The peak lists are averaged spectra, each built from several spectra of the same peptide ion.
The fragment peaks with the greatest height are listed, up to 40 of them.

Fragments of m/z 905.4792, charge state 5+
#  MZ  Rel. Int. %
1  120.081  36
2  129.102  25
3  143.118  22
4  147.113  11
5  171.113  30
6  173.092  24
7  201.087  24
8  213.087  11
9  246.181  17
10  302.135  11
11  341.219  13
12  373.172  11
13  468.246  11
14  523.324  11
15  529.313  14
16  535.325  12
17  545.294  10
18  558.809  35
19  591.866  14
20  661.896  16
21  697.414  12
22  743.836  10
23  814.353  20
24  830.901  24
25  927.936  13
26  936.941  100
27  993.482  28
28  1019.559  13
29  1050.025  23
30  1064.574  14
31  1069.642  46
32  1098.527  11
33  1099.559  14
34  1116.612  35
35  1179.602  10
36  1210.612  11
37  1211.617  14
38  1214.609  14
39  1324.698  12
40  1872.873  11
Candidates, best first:
* AVVASLKPVGFIASAIADGVTETQVLLPDGASEHDYSLRPSDVK	90%
Formula: C201H324N52O66 | Calculated monoisotopic mass: 4522.3595 Da | Residues whose order the peaks leave open: A1-V2, V3-A4, S5-F11, A13-Q24, P28-D29, G30-H34, Y36-R39, P40-D42
Interpreted peaks:
120.08	immonium F
129.10	y1-H2O
143.12	a2
147.11	y1
171.11	b2
213.09	int. PD
246.18	y2
302.14	int. SDV
341.22	b4
373.17	int. DGVT
523.32	b6-H2O
535.33	b11^2
545.29	y5
591.87	b12^2
661.90	b14-H2O^2
697.41	b15-H2O^2
830.90	y15^2
927.94	y17-H2O^2
936.94	y17^2
993.48	y18^2
1050.03	y19^2
1064.57	y9
1069.64	b11
1099.56	y20^2
1179.60	y10
1872.87	y17

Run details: The sample material stems from Escherichia coli. Fragmentation by HCD.